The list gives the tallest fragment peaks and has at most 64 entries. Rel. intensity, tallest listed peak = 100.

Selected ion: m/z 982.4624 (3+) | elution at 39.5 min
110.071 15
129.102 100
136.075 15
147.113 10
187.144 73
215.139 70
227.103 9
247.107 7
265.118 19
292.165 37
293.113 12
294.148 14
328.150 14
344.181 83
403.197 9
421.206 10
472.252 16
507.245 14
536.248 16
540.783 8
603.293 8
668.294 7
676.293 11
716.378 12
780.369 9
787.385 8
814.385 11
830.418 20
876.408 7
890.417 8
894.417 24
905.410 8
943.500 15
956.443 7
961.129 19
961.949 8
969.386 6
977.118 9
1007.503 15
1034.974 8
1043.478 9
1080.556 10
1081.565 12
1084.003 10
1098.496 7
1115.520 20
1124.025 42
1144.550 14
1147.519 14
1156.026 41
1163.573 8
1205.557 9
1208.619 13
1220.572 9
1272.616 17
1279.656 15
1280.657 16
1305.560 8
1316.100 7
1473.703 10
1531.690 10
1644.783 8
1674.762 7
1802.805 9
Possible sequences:
1. TIEYKPETSFNYEAGAHLNLMGGQM[Oxidation]K (very high)
Mods: oxidation on M25
Calculated monoisotopic mass: 2944.3735 Da
Precursor error: -2.8 ppm
Intensity explained: 81%
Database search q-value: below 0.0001
Fragment assignments:
110.071 15 imm. H
129.102 100 y1-H2O
136.075 15 imm. Y
147.113 10 y1
187.144 73 a2
215.139 70 b2
227.103 9 int. PE
247.107 7 ?
265.118 19 int. EY-CO
292.165 37 int. YK
293.113 12 int. EY
294.148 14 y2
328.150 14 int. PET
344.181 83 b3
403.197 9 int. EYK-H2O
421.206 10 int. EYK
472.252 16 y5-CH4SO
507.245 14 b4
536.248 16 y5
540.783 8 ?
603.293 8 y6-CH4SO
668.294 7 ?
676.293 11 int. PETSFN
716.378 12 y7-CH4SO
780.369 9 y7
787.385 8 ?
814.385 11 ?
830.418 20 y8-CH4SO
876.408 7 ?
890.417 8 ?
894.417 24 y8
905.410 8 ?
943.500 15 y9-CH4SO
956.443 7 ?
961.129 19 p-CH4SO³⁺
961.949 8 ?
969.386 6 ?
977.118 9 ?
1007.503 15 y9
1034.974 8 ?
1043.478 9 ?
1080.556 10 y10-CH4SO
1081.565 12 y10-CH4SO isotope
1084.003 10 ?
1098.496 7 y20-H2O²⁺
1115.520 20 ?
1124.025 42 y21-CH4SO²⁺
1144.550 14 y10
1147.519 14 y21-NH3²⁺
1156.026 41 y21²⁺
1163.573 8 ?
1205.557 9 b21²⁺
1208.619 13 y12-CH4SO
1220.572 9 ?
1272.616 17 y12
1279.656 15 y13-CH4SO
1280.657 16 y13-CH4SO isotope
1305.560 8 ?
1316.100 7 ?
1473.703 10 b12
1531.690 10 ?
1644.783 8 ?
1674.762 7 ?
1802.805 9 ?

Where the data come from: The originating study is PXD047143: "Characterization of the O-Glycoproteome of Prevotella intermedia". Source organism: Prevotella intermedia ATCC 25611 = DSM 20706. Sample details: strain: ATCC 25611. The sample was digested using trypsin. Spectrometer: Orbitrap Fusion Lumos.